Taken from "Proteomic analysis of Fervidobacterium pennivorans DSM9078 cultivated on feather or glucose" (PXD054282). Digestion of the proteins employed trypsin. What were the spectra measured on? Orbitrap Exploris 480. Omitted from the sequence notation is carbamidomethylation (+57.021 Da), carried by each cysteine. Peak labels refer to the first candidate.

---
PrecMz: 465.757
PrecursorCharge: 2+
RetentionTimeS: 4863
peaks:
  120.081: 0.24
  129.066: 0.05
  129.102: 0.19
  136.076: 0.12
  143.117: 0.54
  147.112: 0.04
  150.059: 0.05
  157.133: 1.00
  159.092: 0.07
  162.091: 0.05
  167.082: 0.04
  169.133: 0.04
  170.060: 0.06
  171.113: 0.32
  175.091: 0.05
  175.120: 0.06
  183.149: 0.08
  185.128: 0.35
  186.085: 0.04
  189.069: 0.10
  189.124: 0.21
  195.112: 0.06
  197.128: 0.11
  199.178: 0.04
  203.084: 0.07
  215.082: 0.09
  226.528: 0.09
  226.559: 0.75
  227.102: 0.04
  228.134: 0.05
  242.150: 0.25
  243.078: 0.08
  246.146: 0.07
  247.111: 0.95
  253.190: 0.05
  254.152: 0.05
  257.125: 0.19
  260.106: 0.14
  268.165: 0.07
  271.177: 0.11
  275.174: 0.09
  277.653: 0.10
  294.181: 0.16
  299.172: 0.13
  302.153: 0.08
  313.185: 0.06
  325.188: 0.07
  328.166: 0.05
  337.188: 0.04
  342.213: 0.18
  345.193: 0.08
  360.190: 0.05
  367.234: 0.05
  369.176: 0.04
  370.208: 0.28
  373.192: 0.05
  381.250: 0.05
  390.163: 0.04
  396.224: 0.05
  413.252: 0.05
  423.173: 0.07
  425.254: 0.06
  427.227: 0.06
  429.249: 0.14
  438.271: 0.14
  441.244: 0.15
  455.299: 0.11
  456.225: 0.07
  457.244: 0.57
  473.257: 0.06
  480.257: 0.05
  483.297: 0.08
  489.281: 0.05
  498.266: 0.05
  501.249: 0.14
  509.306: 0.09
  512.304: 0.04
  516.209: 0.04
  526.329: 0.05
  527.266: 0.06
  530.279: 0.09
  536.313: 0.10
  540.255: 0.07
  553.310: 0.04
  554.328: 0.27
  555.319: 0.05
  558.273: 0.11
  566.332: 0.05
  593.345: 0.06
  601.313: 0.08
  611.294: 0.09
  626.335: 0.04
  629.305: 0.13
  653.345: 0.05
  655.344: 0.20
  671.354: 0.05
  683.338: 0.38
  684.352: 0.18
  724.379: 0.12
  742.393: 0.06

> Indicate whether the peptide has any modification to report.
Negative.

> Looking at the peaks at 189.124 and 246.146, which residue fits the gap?
The residue matching the gap of 57.022 is glycine (G), residue mass 57.021.

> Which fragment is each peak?
189.124: y2 +IG; 246.146: y3 +G; 185.128: b2 +AI; 242.150: b3 +G; 313.185: b4 +A; 370.208: b5 +G; 483.297: b6 +L; 554.328: b7 +A; 742.393: b9 +MG; 171.113: y2-H2O; 228.134: y3-H2O; 536.313: b7-H2O; 724.379: b9-H2O; 157.133: a2; 342.213: a5; 455.299: a6; 457.244: precursor-NH3²⁺; 186.085: GAG internal; 260.106: AMG internal; 299.172: IGAG internal; 302.153: MGI internal; 373.192: GLAM internal

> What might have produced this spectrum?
{"AIGAGLAMGIG": "99%"}

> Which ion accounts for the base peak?
The peak at m/z 157.133 belongs to a2, i.e. the first 2 residues (AI), charge 1+, minus CO.